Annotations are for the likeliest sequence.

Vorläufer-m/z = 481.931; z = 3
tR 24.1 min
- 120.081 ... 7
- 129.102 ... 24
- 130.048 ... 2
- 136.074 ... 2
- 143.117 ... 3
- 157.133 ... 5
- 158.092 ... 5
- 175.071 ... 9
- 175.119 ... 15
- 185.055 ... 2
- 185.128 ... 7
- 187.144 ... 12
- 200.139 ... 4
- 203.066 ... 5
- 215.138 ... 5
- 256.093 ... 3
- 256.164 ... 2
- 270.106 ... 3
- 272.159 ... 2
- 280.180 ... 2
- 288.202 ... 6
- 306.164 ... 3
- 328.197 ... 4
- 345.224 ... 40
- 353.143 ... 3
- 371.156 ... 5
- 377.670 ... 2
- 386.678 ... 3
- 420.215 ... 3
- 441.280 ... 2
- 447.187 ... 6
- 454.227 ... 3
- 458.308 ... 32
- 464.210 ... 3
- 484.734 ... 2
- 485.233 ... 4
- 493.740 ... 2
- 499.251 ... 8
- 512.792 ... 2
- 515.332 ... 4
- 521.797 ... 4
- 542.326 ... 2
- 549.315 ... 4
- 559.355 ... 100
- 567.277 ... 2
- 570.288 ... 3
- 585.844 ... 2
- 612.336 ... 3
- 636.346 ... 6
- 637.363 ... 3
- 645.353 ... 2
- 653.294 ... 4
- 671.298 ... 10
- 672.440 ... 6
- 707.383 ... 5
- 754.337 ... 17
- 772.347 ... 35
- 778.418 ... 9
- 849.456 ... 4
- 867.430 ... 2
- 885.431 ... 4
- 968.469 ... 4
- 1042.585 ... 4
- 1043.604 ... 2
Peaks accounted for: 175.119 = y1 +R, 288.202 = y2 +I, 345.224 = y3 +G, 458.308 = y4 +L, 559.355 = y5 +T, 280.180 = y5^2, 672.440 = y6 +I, 1042.585 = y10, 521.797 = y10^2, 585.844 = y11^2 +K, 203.066 = b2 +DS, 499.251 = b5 +AKP, 671.298 = b7 +GD, 772.347 = b8 +T, 386.678 = b8^2, 885.431 = b9 +I, 493.740 = b10^2 +T, 158.092 = y1-NH3, 328.197 = y3-NH3, 441.280 = y4-NH3, 542.326 = y5-NH3, 512.792 = y10-H2O^2, 185.055 = b2-H2O, 256.093 = b3-H2O, 653.294 = b7-H2O, 754.337 = b8-H2O, 377.670 = b8-H2O^2, 968.469 = b10-H2O, 484.734 = b10-H2O^2, 485.233 = b10-NH3^2, 570.288 = b12-NH3^2, 175.071 = a2, 187.144 = internal-TI-CO, 200.139 = internal-AK, 215.138 = internal-TI, 270.106 = internal-PGD, 272.159 = internal-TLG, 371.156 = internal-PGDT
Peptide matches:
  DSAKPGDTITLGIR, 99%
Modified residues: none
Elemental formula: C61H106N18O22
Calculated monoisotopic mass: 1442.7729 Da
Bond coverage: 11 of 13
Protein: Trypsin-like protein serine protease typically periplasmic contain C-terminal PDZ domain-like protein (Amuc_0670, B2UPX2)
Protein positions: 340-353
Protein's organism: Akkermansia muciniphila
Precursor neutral mass: 1442.771 Da

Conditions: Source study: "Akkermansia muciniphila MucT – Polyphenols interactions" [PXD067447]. The analysed material came from Akkermansia muciniphila ATCC BAA-835. The sample: strain: MucT (ATCC BAA-835); material: cells; medium: basal medium; treatment: vehicle control; time: 21 h. Proteolysis was carried out with trypsin. Setup: Orbitrap Exploris 480, HCD.